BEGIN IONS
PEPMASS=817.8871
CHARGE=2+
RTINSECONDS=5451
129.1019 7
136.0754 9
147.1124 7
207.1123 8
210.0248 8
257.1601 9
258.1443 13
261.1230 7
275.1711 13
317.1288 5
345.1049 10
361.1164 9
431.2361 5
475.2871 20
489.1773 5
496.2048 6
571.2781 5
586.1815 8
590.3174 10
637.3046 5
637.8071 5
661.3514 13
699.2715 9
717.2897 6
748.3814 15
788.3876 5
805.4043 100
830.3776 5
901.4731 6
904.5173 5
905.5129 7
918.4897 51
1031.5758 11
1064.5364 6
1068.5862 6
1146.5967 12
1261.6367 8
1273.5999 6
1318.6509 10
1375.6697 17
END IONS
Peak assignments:
* 147.11 = y1 +K
* 275.17 = y2 +Q
* 475.29 = y4 +SI
* 590.32 = y5 +D
* 661.35 = y6 +A
* 748.38 = y7 +S
* 805.40 = y8 +G
* 918.49 = y9 +L
* 1031.58 = y10 +L
* 1146.60 = y11 +D
* 1261.64 = y12 +D
* 1318.65 = y13 +G
* 1375.67 = y14 +G
* 317.13 = b4
* 489.18 = b6 +GD
* 717.29 = b8 +DL
* 830.38 = b9 +L
* 129.10 = y1-H2O
* 257.16 = y2-H2O
* 258.14 = y2-NH3
* 788.39 = y8-NH3
* 901.47 = y9-NH3
* 699.27 = b8-H2O
* 345.10 = int GGDD
* 361.12 = int MGGD
Sequence: GAMGGDDLLGSADSIQK
Assignment confidence: 0.99
Modified residues: none | Calculated mass: 1633.7618 Da | Mass error: -1.3 ppm | Bond coverage: 13 of 16 | Taxon: Caenorhabditis elegans | Measured neutral mass: 1633.760 Da | Residues the ladder does not order: G1-M3, S14-I15

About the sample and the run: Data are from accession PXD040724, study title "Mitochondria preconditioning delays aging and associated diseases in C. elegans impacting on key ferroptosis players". The biological source of the sample is Caenorhabditis elegans. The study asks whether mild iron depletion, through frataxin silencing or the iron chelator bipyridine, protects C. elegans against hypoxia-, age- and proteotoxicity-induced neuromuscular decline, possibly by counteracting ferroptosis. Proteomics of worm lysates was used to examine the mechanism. Conditions of this sample: material: whole worms; extract: tryptic digest of worm lysate. For digestion, trypsin was used. Spectra were acquired on Q Exactive.